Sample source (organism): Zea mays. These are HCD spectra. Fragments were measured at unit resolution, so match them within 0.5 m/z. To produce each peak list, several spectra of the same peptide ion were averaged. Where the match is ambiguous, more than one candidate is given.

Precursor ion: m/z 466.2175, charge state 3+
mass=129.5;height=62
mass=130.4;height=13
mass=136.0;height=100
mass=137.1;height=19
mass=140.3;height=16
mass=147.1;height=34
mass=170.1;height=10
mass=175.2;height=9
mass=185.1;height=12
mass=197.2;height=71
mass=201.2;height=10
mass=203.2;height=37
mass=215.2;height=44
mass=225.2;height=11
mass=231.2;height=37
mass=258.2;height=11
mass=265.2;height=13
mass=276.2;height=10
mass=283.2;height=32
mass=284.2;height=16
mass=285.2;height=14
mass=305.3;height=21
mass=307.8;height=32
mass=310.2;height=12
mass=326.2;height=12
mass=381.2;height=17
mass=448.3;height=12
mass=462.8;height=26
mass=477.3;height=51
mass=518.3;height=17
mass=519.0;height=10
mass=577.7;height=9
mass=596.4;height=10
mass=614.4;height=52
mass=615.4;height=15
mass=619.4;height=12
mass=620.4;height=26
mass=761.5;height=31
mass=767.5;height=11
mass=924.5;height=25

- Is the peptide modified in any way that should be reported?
  No reportable modification.

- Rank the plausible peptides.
  EITEYFHGDSAK [0.99]

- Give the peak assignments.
  136.0 (Y immonium), 614.4 (y6), 477.3 (y5), 215.2 (a2), 147.1 (y1), 307.8 (y6^2), 761.5 (y7), 462.8 (y8^2), 924.5 (y8), 305.3 (y3), 518.3 (y9-18^2), 381.2 (y7^2), 615.4 (y6 M+1), 326.2 (b3-18), 225.2 (b2-18), 201.2 (y2-17), 596.4 (y6-18), 577.7 (y10^2)

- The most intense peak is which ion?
  The peak at m/z 136.0 comes from Y immonium, that is, the immonium ion of tyrosine.

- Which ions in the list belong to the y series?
  y1, y3, y5, y6, y7, y8 and y10.

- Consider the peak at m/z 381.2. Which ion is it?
  What appears at m/z 381.2 is y7^2, namely the last 7 residues (FHGDSAK), charge 2+.